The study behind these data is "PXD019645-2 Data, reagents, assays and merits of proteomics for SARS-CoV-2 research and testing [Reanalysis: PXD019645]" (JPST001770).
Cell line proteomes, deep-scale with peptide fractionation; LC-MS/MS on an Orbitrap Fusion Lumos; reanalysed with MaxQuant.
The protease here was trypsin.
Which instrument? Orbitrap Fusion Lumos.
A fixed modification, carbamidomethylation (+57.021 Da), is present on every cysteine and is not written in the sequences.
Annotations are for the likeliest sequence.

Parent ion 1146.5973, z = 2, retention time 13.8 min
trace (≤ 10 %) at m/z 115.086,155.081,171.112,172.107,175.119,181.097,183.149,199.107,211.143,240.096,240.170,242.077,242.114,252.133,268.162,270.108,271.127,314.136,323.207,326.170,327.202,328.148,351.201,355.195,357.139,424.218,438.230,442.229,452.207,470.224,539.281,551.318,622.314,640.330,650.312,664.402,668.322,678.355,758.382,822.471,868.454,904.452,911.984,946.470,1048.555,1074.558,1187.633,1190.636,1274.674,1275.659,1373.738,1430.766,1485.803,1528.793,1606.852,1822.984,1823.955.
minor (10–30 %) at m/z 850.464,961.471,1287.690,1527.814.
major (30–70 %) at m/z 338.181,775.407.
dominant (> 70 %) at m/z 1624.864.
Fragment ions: 175.119 y1, 338.181 y2, 678.355 y5, 775.407 y6, 904.452 y7, 961.471 y8, 1074.558 y9, 1187.633 y10, 1274.674 y11, 1373.738 y12, 1430.766 y13, 1527.814 y14, 1624.864 y15, 911.984 y17++, 357.139 b4, 470.224 b5, 668.322 b7, 758.382 y6-NH3, 1606.852 y15-H2O, 242.077 b3-H2O, 650.312 b7-H2O, 442.229 a5, 640.330 a7, 155.081 internal-GP, 171.112 internal-LG, 181.097 internal-PT-H2O, 183.149 internal-PL-CO, 199.107 internal-PT, 211.143 internal-PL, 242.114 internal-SGP, 252.133 internal-PPG, 268.162 internal-GPL, 323.207 internal-PPK, 351.201 internal-PPGV, 355.195 internal-SGPL, 551.318 internal-PPGVSL
Best hit: DSGPLPTPPGVSLLGEPPKDYR
Confidence: firm, 99%
Mods: none | Molecular formula: C103H162N26O33 | Theoretical neutral mass: 2291.1798 Da | Error: +0.1 ppm | Matched intensity: 77% | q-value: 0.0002